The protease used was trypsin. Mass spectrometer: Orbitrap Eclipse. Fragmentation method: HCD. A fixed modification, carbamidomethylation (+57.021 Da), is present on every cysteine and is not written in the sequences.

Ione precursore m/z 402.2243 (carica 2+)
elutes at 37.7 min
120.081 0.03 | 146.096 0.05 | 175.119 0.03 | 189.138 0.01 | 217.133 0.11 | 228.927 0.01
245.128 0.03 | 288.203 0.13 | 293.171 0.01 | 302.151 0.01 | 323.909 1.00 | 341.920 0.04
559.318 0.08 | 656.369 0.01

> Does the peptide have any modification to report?
No, there is none to report.

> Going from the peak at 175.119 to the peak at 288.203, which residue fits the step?
gap=113.084; residue=leucine or isoleucine (L/I); residue mass=113.084

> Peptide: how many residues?
7 residues in total.

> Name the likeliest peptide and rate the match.
FPSSPLR (prob. 95%)

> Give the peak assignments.
imm F 120.081, y1 175.119, a2 217.133, b2 245.128, y2 288.203, y5 559.318, y6 656.369